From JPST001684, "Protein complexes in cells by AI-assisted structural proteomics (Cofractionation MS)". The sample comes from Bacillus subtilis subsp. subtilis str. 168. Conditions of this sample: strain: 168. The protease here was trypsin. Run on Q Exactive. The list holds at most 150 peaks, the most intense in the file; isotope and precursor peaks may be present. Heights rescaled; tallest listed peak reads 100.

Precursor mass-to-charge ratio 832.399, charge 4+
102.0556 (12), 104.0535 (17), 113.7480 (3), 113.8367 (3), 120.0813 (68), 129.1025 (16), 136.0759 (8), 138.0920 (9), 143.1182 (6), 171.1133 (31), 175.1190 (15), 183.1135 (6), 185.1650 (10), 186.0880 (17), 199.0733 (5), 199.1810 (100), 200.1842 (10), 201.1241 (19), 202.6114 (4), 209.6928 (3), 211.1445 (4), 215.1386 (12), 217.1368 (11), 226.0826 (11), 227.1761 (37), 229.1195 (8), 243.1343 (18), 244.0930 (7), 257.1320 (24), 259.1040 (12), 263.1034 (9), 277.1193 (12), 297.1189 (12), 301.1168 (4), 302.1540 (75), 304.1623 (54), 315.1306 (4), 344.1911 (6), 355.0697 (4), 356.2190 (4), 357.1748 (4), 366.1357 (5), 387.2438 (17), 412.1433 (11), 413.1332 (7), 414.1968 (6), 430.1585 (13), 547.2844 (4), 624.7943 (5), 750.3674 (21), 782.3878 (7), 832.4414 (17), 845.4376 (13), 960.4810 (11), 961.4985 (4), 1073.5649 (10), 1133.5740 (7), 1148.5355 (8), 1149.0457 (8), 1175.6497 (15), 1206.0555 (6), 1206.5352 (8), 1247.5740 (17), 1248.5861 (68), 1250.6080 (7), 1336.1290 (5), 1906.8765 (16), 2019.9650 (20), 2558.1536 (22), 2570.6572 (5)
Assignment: IIENADIFDFELSQEDMDKIDALNKDER
Est. probability: 99%
Formula: C143H224N36O53S; Monoisotopic mass: 3325.5660 Da; Explained intensity: 57%; Cleavages seen: 14 of 27; Protein: Glyoxal reductase (yvgN, O32210); Position in protein: 239-266; Taxon: Bacillus subtilis; Stretches of unproven order: N4-D6, F10-E11, S13-K19, A22-N24, K25-D26
Labelled peaks: 102.06: imm. E | 104.05: imm. M | 120.08: imm. F | 175.12: y1+ | 183.11: int(LS-H2O) | 186.09: int(NA) | 199.18: a2+ | 200.18: a2+ isotope | 201.12: int(LS) | 215.14: int(IE-CO) | 226.08: int(EN-H2O) | 227.18: b2+ | 229.12: int(DI) | 243.13: int(IE) | 244.09: int(EN) | 263.10: int(FD) | 277.12: int(FE) | 297.12: int(ENA-H2O) | 301.12: int(NAD) | 304.16: y2+ | 315.13: int(ENA) | 356.22: b3+ | 357.17: int(IEN) | 414.20: int(NADI) | 430.16: int(ENAD) | 547.28: y4+ | 845.44: y7+ | 960.48: y8+ | 1073.56: y9+ | 1148.54: y19++ | 1149.05: y19++ isotope | 1206.06: y20++ | 1336.13: y22++ | 1906.88: y16+ | 2019.97: y17+ | 2558.15: y21+